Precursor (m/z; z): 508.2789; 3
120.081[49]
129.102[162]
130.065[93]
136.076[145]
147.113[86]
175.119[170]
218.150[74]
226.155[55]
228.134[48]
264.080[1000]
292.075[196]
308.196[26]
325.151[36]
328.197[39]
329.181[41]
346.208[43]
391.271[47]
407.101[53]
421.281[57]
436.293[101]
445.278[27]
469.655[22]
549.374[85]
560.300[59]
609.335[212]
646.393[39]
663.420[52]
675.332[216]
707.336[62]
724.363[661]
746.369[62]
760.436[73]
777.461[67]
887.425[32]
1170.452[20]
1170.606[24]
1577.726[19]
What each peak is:
- 675.33: y6
- 129.10: y1-H2O
- 436.29: b4
- 147.11: y1
- 549.37: b5
- 218.15: y2
- 760.44: b7-NH3
- 777.46: b7
- 746.37: y7
- 560.30: y5
- 421.28: int PPLL
- 226.16: b2
- 663.42: b6
- 346.21: y3
- 329.18: y3-NH3
- 646.39: b6-NH3
- 328.20: y3-H2O
- 445.28: y4
- 308.20: int PPL
Ranking: {"KPPLLNNADS[Formyl]VQAK": "good, 90%"}
Mods: formylation on S10
Error: -0.2 ppm
Intensity explained: 32%
Backbone bonds with an ion: 11 of 13
Protein: Poly [ADP-ribose] polymerase 1 (PARP1, P09874)
Position in protein: 748-761
Taxon: Homo sapiens

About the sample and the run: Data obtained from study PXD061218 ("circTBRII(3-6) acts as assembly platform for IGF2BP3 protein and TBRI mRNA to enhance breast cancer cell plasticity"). Species: Homo sapiens. Sample details: strain: MDA-MB-231; material: cell lysate; extract: RNA pull-down with biotinylated antisense probe, on-bead tryptic digest. The protease here was trypsin. MS instrument: Orbitrap Exploris 480 | fragmentation: HCD.